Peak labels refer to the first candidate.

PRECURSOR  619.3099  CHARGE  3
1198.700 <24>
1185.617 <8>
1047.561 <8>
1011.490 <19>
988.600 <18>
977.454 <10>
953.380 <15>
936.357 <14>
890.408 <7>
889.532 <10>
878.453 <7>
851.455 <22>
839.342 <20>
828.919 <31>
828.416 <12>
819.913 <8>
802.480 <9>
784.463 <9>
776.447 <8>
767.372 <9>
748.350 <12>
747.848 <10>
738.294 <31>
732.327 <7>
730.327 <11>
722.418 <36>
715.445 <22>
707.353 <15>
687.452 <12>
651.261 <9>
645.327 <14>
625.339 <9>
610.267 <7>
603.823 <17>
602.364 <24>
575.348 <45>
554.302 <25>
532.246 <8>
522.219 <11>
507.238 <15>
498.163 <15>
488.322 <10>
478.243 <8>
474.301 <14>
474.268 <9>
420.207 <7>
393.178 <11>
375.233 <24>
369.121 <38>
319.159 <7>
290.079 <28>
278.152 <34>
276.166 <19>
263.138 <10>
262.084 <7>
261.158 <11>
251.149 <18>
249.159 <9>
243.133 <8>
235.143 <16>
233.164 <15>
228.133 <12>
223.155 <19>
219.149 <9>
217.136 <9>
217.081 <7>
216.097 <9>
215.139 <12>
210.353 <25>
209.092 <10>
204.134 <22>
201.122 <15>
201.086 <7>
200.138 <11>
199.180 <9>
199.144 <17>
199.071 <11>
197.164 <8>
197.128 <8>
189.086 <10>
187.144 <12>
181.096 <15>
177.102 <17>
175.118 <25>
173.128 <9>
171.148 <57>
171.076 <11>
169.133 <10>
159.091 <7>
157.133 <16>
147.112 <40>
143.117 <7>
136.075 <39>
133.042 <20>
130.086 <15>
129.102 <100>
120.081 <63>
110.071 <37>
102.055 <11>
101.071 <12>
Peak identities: 147.11 (y1 +K), 278.15 (y2 +M), 393.18 (y3 +D), 522.22 (y4 +E), 651.26 (y5 +E), 738.29 (y6 +S), 839.34 (y7 +T), 953.38 (y8 +N), 488.32 (b4), 602.36 (b6 +GG), 715.45 (b7 +L), 802.48 (b8 +S), 129.10 (y1-H2O), 130.09 (y1-NH3), 936.36 (y8-NH3), 784.46 (b8-H2O), 687.45 (a7), 228.13 (GGL internal), 102.06 (immonium E), 120.08 (immonium F)
Interpretation: KIFVGGLSTNTSEEDMK
Certainty: 99%
Other candidates: none close
PTMs: none
Chemical formula: C79H130N20O29S
Cleavages seen: 12 of 16
From protein: RNA-binding protein Musashi homolog 2-like (LOC116307714, A0A6P8JAN2)
Precursor neutral mass: 1854.908 Da
Probable co-eluting peptide: EPC[Carbamidomethyl]EFTVVTR, charge 2, m/z 619.30; its peaks: 175.12 (y1), 276.17 (y2), 375.23 (y3), 474.30 (y4), 575.35 (y5), 722.42 (y6), 851.46 (y7), 1011.49 (y8)

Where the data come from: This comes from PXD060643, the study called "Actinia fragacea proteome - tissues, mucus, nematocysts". Sample: Actinia fragacea. Recorded for this sample: material: nematocysts; extract: SDT buffer protein extract, trypsin digest. Cleaved with trypsin. Recorded on Q Exactive HF.